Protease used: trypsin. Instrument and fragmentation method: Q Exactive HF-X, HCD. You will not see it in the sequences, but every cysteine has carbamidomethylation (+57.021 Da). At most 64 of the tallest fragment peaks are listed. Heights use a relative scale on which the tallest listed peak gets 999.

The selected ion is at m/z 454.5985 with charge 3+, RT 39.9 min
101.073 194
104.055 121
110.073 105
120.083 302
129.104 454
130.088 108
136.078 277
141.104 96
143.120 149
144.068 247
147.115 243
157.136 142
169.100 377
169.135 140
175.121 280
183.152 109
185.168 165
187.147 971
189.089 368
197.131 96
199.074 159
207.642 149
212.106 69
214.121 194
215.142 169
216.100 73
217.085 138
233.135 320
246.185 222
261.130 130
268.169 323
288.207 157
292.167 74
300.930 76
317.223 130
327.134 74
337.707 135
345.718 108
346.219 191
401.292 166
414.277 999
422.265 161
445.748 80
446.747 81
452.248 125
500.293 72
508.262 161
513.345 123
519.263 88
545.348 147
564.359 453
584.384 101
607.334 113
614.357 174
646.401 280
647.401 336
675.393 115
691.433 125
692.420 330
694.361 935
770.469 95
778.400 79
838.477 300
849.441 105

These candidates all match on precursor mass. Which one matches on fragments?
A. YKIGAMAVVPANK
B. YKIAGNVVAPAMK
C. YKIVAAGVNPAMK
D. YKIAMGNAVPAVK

Which one? D, YKIAMGNAVPAVK.

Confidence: 0.99
Explained peaks:
y1	147.115
y2	246.185
y3	317.223
y4	414.277
y4++	207.642
y5	513.345
y6	584.384
b2	292.167
b5	607.334
b7	778.400
b8	849.441
y1-H2O	129.104
y1-NH3	130.088
int(AVP)	268.169
M immonium	104.055
Y immonium	136.078